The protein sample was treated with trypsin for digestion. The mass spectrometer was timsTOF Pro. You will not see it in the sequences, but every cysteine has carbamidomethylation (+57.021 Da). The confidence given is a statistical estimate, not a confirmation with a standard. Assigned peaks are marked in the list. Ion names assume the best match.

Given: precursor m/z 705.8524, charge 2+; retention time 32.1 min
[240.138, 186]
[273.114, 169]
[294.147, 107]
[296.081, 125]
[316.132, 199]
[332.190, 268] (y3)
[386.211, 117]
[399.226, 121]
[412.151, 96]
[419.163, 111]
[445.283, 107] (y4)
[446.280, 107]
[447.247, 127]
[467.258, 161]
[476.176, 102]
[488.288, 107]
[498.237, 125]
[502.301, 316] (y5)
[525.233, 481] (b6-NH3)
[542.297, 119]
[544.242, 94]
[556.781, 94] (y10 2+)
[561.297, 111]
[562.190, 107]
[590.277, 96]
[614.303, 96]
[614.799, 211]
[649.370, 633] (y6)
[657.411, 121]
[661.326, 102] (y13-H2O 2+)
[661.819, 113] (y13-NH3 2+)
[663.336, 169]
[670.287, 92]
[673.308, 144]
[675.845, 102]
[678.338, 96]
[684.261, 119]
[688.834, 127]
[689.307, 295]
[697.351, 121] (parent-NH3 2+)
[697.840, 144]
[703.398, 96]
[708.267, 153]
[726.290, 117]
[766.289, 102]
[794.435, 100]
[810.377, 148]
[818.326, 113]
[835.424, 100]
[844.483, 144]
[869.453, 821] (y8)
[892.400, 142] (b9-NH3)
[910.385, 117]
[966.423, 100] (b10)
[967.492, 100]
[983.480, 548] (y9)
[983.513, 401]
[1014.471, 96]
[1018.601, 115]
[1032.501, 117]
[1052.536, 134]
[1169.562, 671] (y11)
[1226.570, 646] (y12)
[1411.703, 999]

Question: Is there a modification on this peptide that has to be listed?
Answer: No, none.

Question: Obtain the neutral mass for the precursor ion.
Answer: The calculation (m/z − 1.00728) × 2 returns 1409.690 Da.

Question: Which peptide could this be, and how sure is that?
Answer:
  ALGGENYGFGLQGK (99%)

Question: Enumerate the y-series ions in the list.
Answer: y3, y4, y5, y6, y8, y9, y10, y11 and y12.

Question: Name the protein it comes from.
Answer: Putative binding protein BruAb2_0484 (BruAb2_0484, Q578M8), residues 174 to 187.

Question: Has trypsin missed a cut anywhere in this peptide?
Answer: It has none.

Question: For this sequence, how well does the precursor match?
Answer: The computed m/z is 705.8542; the error is therefore -2.6 ppm.